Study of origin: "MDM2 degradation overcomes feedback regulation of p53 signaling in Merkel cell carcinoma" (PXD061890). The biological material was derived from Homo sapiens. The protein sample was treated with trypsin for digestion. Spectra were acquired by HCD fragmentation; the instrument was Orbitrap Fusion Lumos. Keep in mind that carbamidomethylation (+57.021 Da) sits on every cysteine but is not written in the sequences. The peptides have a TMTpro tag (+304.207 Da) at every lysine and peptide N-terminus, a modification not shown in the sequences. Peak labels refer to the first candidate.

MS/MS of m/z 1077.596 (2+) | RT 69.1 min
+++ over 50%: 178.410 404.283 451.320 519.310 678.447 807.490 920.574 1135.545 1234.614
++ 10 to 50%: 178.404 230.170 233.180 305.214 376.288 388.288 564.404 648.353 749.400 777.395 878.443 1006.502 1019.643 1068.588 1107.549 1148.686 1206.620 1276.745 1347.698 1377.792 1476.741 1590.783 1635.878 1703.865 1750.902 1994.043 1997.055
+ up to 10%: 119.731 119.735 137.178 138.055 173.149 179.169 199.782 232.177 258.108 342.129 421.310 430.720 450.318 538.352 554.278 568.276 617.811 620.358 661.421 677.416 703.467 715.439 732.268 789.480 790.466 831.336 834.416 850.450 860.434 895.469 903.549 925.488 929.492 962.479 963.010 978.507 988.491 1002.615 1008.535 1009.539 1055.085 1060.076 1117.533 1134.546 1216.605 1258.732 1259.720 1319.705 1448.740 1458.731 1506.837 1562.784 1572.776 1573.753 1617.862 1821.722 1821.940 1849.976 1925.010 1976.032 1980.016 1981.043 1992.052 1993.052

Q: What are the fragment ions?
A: 258.108 -> int(QE), 305.214 -> intact tag, 376.288 -> a1, 404.283 -> b1, 451.320 -> y1, 519.310 -> b2, 564.404 -> y2, 620.358 -> a3, 648.353 -> b3, 661.421 -> y3-NH3, 678.447 -> y3, 749.400 -> a4, 777.395 -> b4, 789.480 -> y4-H2O, 790.466 -> y4-NH3, 807.490 -> y4, 850.450 -> a5, 860.434 -> b5-H2O, 878.443 -> b5, 903.549 -> y5-NH3, 920.574 -> y5, 978.507 -> a6, 988.491 -> b6-H2O, 1002.615 -> y6-NH3, 1006.502 -> b6, 1019.643 -> y6, 1068.588 -> prec-H2O++, 1107.549 -> a7, 1117.533 -> b7-H2O, 1135.545 -> b7, 1148.686 -> y7, 1206.620 -> a8, 1216.605 -> b8-H2O, 1234.614 -> b8, 1258.732 -> y8-H2O, 1259.720 -> y8-NH3, 1276.745 -> y8, 1319.705 -> a9, 1347.698 -> b9, 1377.792 -> y9, 1448.740 -> a10, 1458.731 -> b10-H2O, 1476.741 -> b10, 1506.837 -> y10, 1562.784 -> a11, 1572.776 -> b11-H2O, 1573.753 -> b11-NH3, 1590.783 -> b11, 1617.862 -> y11-H2O, 1635.878 -> y11, 1703.865 -> b12, 1750.902 -> y12

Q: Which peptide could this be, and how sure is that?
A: VDEETQEVLENLK [near certain, 99%]